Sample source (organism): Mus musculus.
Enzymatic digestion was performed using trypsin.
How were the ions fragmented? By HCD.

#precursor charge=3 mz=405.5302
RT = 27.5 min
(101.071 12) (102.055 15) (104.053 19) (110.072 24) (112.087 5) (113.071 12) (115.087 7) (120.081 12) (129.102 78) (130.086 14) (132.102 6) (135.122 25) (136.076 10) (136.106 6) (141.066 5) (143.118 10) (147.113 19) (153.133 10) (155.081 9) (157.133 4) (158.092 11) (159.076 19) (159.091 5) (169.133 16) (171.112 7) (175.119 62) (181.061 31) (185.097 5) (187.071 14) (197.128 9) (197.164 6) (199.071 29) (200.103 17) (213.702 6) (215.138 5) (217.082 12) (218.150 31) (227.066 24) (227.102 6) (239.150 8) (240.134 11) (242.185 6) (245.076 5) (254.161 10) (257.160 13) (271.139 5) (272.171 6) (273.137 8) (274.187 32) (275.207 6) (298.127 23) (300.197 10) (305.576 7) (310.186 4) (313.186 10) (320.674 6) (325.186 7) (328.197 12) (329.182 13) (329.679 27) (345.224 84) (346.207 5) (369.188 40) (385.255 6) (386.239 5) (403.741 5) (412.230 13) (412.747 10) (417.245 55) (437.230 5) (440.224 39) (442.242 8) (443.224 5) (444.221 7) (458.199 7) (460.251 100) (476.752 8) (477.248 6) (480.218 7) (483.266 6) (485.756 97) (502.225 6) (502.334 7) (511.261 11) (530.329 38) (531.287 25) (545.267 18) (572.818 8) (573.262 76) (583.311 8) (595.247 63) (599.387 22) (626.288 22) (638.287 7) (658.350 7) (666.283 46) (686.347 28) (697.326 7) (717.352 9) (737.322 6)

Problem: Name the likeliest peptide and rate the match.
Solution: EDPRDAADAVR
Probability: 0.99

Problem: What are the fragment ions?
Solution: y(1) at 175.119; y(2) at 274.187; y(3) at 345.224; y(4) at 460.251; y(5) at 531.287; y(7) at 717.352; y(8)^2 at 437.230; y(9)^2 at 485.756; b(2) at 245.076; y(1)-17 at 158.092; y(2)-17 at 257.160; y(3)-17 at 328.197; y(4)-18 at 442.242; y(4)-17 at 443.224; y(9)-18^2 at 476.752; y(9)-17^2 at 477.248; b(2)-18 at 227.066; b(4)-18 at 480.218; b(5)-18 at 595.247; b(5)-18^2 at 298.127; b(6)-18 at 666.283; b(7)-18 at 737.322; a(1) at 102.055; a(2) at 217.082; int DPR at 369.188; int PRDA at 440.224; int PRDAA at 511.261; int PRDAAD at 626.288; R-17 immonium at 112.087

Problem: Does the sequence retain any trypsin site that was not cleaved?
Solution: 1, on the C-terminal side of R4.

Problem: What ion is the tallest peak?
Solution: The peak at m/z 460.251 is assigned to y(4), which represents the last 4 residues (DAVR), charge 1+.